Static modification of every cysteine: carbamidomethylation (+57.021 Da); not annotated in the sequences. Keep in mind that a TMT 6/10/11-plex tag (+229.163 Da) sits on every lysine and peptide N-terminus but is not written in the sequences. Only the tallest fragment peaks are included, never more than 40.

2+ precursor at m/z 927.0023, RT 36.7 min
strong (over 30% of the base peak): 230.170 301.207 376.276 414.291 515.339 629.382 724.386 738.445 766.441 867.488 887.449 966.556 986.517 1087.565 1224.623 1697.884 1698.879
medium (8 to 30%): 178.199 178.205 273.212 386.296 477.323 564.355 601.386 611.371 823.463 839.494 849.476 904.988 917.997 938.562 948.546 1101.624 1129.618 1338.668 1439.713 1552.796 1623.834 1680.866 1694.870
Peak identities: 230.170 is cleaved tag | 273.212 is a1 | 301.207 is b1 | 376.276 is y1 | 386.296 is a2 | 414.291 is b2 | 477.323 is y2 | 515.339 is b3 | 564.355 is y3 | 601.386 is a4 | 611.371 is b4-H2O | 629.382 is b4 | 724.386 is y4 | 738.445 is a5 | 766.441 is b5 | 839.494 is a6 | 849.476 is b6-H2O | 867.488 is b6 | 887.449 is y5 | 917.997 is precursor-H2O++ | 938.562 is a7 | 948.546 is b7-H2O | 966.556 is b7 | 986.517 is y6 | 1087.565 is y7 | 1101.624 is a8 | 1129.618 is b8 | 1224.623 is y8 | 1338.668 is y9 | 1439.713 is y10 | 1552.796 is y11
Ranking:
#1 ALTNHTVYCSTK - 99%
PTMs: only the fixed ones
Precursor error: -1.0 ppm
Explained intensity: 84%
Backbone bonds with an ion: 11 of 11
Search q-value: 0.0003
From protein: L-xylulose reductase (Dcxr, Q91X52)
Protein positions: 142-153
Taxon: Mus musculus
Stretches of unproven order: none

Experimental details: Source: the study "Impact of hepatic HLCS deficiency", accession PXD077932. The sample was prepared from Mus musculus. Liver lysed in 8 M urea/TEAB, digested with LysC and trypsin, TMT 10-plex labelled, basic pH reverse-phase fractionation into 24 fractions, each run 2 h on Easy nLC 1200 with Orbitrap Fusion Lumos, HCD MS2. The proteins had been digested by trypsin. Mass spectrometer Orbitrap Fusion Lumos, fragmentation HCD.